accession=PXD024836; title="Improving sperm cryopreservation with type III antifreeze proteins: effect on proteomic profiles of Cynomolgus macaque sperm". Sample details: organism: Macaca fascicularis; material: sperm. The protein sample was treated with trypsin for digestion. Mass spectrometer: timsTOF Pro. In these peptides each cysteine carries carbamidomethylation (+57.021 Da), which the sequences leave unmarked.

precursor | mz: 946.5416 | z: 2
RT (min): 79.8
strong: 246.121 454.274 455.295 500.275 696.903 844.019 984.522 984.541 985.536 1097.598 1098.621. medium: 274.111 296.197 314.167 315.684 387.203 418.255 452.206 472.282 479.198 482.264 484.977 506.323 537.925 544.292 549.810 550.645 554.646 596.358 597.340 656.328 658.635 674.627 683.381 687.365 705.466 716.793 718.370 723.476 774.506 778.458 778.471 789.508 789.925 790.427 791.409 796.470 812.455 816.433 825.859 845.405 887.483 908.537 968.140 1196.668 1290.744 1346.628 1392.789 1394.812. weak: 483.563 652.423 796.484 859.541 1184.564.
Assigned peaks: y(8) at 816.433, y(9) +A at 887.483, y(10) +P at 984.541, y(12) +VL at 1196.668, y(14) +PV at 1392.789, y(14)^2 at 696.903, b(5) at 597.340, b(12) at 1290.744, b(3)-H2O at 296.197, y(10)+i at 985.536
Best candidate: ILSWPVVLPAVDSPLSAK (90%)
Modifications: none
Chemical formula: C90H146N20O24
Monoisotopic mass: 1891.0819 Da
Matched intensity: 23%
Cleavages seen: 7 of 17
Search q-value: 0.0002
Neutral mass: 1891.069 Da
Residues whose order the peaks leave open: I1-W4, V7-L8, V11-D12, S13-K18